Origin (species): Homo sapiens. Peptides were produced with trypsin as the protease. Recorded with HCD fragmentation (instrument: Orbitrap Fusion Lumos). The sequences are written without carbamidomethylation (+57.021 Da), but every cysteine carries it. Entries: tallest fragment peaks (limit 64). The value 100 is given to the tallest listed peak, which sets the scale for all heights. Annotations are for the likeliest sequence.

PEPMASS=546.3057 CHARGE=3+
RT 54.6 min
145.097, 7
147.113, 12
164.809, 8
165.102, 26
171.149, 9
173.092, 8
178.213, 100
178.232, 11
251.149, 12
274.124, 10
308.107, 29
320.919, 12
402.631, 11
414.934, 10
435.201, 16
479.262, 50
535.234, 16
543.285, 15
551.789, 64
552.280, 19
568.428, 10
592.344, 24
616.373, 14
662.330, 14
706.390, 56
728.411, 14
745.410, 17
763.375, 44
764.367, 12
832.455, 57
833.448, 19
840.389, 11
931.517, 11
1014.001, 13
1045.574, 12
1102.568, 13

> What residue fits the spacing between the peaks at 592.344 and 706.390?
Taking the difference yields 114.046, in agreement with asparagine (N), residue mass 114.043.

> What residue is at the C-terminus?
Lysine (K)

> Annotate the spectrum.
832.455 [y6]; 706.390 [b6]; 479.262 [b4]; 592.344 [b5]; 745.410 [y5]; 616.373 [y4]; 251.149 [b2]; 1045.574 [y8]; 147.113 [y1]; 931.517 [y7]

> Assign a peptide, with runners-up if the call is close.
HLEVLNVSENK(+114.04)LK (highly likely, 95%)

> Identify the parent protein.
Tubulin-specific chaperone E (TBCE, Q15813), residues 180 to 192.

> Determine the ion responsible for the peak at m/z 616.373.
The ion y4 gives the peak at m/z 616.373; it corresponds to the last 4 residues (NKLK), charge 1+.

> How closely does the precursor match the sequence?
Referenced to the computed m/z of 546.3054, the error is +0.5 ppm.